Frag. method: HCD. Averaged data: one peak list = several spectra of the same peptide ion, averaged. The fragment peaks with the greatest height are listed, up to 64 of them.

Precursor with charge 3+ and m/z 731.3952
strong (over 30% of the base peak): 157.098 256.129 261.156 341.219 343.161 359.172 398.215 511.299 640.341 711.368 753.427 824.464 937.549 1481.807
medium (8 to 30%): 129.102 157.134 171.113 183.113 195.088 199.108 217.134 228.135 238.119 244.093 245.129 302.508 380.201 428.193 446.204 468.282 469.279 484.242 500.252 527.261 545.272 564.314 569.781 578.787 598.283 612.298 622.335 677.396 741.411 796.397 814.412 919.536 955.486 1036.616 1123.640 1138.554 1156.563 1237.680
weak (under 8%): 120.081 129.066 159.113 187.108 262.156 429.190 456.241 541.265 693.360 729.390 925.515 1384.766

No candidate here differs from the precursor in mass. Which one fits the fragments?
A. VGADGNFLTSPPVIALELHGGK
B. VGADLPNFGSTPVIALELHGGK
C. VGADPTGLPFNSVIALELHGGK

The answer is C. Compare the matched b and y ions: 14 for A, 16 for B and 23 for C.

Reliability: 99%
Labelled peaks: 261.16 = y3 +GGK; 398.22 = y4 +H; 511.30 = y5 +L; 640.34 = y6 +E; 753.43 = y7 +L; 824.46 = y8 +A; 937.55 = y9 +I; 469.28 = y9^2; 1036.62 = y10 +V; 1123.64 = y11 +S; 1237.68 = y12 +N; 1384.77 = y13 +F; 1481.81 = y14 +P; 741.41 = y14^2; 925.52 = y18^2; 157.10 = b2 +VG; 228.14 = b3 +A; 343.16 = b4 +D; 541.27 = b6 +PT; 598.28 = b7 +G; 711.37 = b8 +L; 955.49 = b10 +PF; 1156.56 = b12 +NS; 187.11 = y2-17; 380.20 = y4-18; 622.34 = y6-18; 919.54 = y9-18; 693.36 = b8-18; 1138.55 = b12-18; 129.10 = a2; 129.07 = internal-GA; 171.11 = internal-GL; 195.09 = internal-HG; 199.11 = internal-PT; 217.13 = internal-PF-28; 238.12 = internal-PTG-18; 244.09 = internal-GAD; 245.13 = internal-PF; 256.13 = internal-PTG; 359.17 = internal-PFN; 446.20 = internal-PFNS; 545.27 = internal-PFNSV; 120.08 = F immonium; 262.16 = y3 iso1